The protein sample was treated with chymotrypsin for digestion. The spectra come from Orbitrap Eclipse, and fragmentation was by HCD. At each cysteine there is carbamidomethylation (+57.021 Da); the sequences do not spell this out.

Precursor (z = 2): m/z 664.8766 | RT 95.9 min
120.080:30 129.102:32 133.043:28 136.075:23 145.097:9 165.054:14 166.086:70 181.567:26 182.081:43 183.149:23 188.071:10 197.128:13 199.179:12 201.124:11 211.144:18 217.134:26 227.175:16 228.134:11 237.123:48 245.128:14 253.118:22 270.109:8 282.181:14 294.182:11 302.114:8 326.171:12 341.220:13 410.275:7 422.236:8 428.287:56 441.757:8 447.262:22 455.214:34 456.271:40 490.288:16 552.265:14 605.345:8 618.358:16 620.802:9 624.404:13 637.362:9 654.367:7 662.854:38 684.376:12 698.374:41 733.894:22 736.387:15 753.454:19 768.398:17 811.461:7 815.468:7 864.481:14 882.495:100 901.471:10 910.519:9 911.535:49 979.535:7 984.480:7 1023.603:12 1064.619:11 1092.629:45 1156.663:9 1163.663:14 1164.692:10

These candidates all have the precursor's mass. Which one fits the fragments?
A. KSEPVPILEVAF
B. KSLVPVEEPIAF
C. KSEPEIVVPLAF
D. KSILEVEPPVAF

The answer is B.

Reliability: 0.99
Identified fragments: {"b8": 882.495, "y1": 166.086, "b4": 428.287, "y2": 237.123, "b10": 1092.629, "internal PVEE": 455.214, "imm. F": 120.080, "y4": 447.262, "b7": 753.454, "internal PVEEP": 552.265, "internal PIA": 282.181, "b8-H2O": 864.481, "b11": 1163.663, "b6": 624.404, "internal PVE": 326.171, "y8": 901.471, "b8++": 441.757, "b9": 979.535, "b4-H2O": 410.275}